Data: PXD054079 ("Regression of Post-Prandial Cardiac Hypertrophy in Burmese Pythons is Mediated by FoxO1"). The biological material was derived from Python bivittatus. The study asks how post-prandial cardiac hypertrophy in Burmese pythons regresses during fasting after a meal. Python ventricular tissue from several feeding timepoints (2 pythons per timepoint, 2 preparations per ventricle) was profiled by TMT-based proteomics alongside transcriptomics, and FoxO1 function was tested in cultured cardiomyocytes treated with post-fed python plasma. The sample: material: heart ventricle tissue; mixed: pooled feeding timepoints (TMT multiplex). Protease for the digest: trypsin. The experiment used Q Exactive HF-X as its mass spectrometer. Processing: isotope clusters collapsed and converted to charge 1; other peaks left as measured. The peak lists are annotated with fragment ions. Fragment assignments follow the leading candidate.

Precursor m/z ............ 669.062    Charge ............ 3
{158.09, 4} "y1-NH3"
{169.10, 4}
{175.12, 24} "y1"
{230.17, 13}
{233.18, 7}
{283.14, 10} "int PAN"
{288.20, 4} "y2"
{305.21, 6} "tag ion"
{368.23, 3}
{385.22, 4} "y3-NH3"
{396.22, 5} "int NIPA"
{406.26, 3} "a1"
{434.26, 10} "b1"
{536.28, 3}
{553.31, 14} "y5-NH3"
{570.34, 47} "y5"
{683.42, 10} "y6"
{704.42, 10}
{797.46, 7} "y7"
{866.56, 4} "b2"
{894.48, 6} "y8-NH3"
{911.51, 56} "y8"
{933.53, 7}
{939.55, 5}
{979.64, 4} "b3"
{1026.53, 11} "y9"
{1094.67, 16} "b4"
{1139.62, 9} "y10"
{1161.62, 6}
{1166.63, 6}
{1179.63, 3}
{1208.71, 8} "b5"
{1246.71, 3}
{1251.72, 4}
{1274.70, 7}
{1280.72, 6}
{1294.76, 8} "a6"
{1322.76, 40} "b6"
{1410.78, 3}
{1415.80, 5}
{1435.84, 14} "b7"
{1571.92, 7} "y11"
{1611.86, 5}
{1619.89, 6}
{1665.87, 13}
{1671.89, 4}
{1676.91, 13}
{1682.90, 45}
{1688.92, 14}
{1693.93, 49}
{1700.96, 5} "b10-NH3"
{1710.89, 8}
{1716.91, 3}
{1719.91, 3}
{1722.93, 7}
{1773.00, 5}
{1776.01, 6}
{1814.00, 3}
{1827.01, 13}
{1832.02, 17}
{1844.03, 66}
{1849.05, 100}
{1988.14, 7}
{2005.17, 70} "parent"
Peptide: [+304.2071]-EK[+304.2071]LDNNIPANLR - very high, 99%
Modifications: a TMTpro tag on the N-terminus and a TMTpro tag on K2
Molecular formula: C75[13C]14H151N21[15N]4O26
Calculated mass: 2004.1613 Da
Bond coverage: 9 of 11
Stretches of unproven order: P8-N10